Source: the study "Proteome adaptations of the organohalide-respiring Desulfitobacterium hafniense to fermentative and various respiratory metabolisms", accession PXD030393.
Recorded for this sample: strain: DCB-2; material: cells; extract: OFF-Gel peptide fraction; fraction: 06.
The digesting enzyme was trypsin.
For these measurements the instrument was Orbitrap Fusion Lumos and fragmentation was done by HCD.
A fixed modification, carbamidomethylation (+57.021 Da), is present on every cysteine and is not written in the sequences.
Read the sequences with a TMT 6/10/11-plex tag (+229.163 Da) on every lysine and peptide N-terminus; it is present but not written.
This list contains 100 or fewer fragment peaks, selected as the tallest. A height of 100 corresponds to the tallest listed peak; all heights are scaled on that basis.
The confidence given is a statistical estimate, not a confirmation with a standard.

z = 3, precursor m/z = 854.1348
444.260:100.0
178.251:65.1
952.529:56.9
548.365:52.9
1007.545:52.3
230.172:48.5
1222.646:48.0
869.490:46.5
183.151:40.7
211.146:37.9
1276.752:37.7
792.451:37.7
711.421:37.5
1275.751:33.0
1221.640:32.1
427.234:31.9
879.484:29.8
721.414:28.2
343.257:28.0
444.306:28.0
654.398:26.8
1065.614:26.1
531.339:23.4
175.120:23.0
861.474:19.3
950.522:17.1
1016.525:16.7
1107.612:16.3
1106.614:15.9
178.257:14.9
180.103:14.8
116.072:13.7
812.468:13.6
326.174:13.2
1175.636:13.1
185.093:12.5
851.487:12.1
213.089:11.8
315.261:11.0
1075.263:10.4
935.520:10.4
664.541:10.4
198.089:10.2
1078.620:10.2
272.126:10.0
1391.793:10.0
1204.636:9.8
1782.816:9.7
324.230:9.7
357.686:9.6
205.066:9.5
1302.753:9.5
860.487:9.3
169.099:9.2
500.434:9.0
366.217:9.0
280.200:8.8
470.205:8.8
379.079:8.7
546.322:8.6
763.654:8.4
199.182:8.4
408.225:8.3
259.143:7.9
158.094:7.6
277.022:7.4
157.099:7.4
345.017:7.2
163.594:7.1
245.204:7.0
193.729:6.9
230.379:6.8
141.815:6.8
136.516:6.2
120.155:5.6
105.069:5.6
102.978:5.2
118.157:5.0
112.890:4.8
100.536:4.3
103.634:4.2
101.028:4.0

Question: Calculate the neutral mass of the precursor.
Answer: A neutral mass of 2559.383 Da follows from (m/z − 1.00728) × 3.

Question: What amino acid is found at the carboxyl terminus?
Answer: Arginine, written R.

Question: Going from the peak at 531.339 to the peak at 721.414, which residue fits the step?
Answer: Delta = 190.075; match: tryptophan (W) with oxidation to kynurenine (residue mass 190.074).

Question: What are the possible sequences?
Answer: ITSW(kyn)ASAGVDPLIM(ox)GTGPIPATR
Confidence: high, 90%
Other contenders: none

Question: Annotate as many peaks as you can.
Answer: 157.099 int. GV, 158.094 y1-NH3, 169.099 int. PA, 175.120 y1, 183.151 int. PL-CO, 185.093 int. DP-CO, 205.066 int. M(ox)G, 211.146 int. PL, 213.089 int. DP, 230.172 whole tag, 259.143 y2-NH3, 272.126 int. GVD, 315.261 a1, 324.230 int. PLI, 326.174 int. DPL, 343.257 b1, 427.234 y4-NH3, 444.260 y4, 444.306 b2, 531.339 b3, 654.398 y6, 711.421 y7, 721.414 b4, 792.451 b5, 812.468 y8, 851.487 y9-H2O, 861.474 b6-H2O, 869.490 y9, 879.484 b6, 950.522 b7, 952.529 y10-CH4SO, 1007.545 b8, 1016.525 y10, 1065.614 y11-CH4SO, 1078.620 a9, 1106.614 b9, 1107.612 b9 isotope, 1221.640 b10, 1222.646 b10 isotope, 1275.751 y13-CH4SO, 1276.752 y13-CH4SO isotope

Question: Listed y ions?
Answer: y1, y4, y6, y7, y8, y9 and y10.

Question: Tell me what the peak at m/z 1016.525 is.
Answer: Ion: y10. m/z: 1016.525. Corresponds to the last 10 residues (MGTGPIPATR), charge 1+.